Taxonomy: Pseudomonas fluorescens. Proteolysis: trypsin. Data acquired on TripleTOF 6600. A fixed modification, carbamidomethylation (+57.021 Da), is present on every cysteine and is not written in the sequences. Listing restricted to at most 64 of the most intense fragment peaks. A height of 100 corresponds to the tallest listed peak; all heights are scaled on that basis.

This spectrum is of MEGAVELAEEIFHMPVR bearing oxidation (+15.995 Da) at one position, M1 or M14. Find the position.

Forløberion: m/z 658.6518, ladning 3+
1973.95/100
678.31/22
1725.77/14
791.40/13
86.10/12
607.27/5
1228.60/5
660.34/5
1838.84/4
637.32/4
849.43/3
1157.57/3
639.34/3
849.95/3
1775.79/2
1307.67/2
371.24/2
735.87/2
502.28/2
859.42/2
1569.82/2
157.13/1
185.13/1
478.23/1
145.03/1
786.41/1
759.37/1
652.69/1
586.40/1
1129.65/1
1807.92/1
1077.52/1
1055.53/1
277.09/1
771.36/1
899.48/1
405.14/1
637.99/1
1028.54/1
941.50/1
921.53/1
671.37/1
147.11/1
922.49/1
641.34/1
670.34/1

M(ox)EGAVELAEEIFHMPVR, with M1 as the site. Judged by y(15)++ at 849.43, y(9) at 1157.57 and y(10) at 1228.60, the fit is to M1 and not to M14.

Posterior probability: 99%
Peak labels: precursor 1973.95, L/I immonium 86.10, y(10) 1228.60, precursor-CH4SO+++ 637.32, y(15)++ 849.43, y(9) 1157.57, y(5) 639.34, y(3) 371.24, y(12)++ 735.87, y(4) 502.28, y(13) 1569.82, y(6) 786.41, b(2) 277.09, y(7) 899.48, b(4) 405.14, y(8) 1028.54